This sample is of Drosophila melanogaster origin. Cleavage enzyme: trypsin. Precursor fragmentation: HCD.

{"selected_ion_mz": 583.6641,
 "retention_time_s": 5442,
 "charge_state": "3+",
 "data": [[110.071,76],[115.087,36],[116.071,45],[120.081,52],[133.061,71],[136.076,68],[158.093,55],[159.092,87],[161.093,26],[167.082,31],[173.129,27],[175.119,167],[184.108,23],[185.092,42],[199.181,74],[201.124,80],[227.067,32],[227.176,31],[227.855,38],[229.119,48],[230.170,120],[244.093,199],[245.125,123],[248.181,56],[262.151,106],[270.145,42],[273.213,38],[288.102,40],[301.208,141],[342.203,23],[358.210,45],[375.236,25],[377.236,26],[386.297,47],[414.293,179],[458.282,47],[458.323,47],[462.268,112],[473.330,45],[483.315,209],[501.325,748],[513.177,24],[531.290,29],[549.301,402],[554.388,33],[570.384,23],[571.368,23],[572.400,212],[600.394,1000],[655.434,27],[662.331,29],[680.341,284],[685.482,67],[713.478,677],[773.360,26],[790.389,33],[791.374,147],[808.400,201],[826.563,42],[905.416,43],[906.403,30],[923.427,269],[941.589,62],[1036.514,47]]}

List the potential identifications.
(tmt)-AISVLIDQMSSISR
Reliability: 99%

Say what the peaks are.
175.119 (y1 +R) | 262.151 (y2 +S) | 375.236 (y3 +I) | 462.268 (y4 +S) | 549.301 (y5 +S) | 680.341 (y6 +M) | 808.400 (y7 +Q) | 923.427 (y8 +D) | 1036.514 (y9 +I) | 301.208 (b1 +(tmt)-A) | 414.293 (b2 +I) | 501.325 (b3 +S) | 600.394 (b4 +V) | 713.478 (b5 +L) | 826.563 (b6 +I) | 941.589 (b7 +D) | 158.093 (y1-NH3) | 245.125 (y2-NH3) | 358.210 (y3-NH3) | 531.290 (y5-H2O) | 662.331 (y6-H2O) | 790.389 (y7-H2O) | 791.374 (y7-NH3) | 905.416 (y8-H2O) | 906.403 (y8-NH3) | 483.315 (b3-H2O) | 273.213 (a1) | 386.297 (a2) | 473.330 (a3) | 572.400 (a4) | 685.482 (a5) | 173.129 (int(IS-CO)) | 199.181 (int(LI-CO)) | 201.124 (int(IS)) | 227.176 (int(LI)) | 229.119 (int(ID)) | 244.093 (int(DQ)) | 342.203 (int(LID)) | 230.170 (whole tag)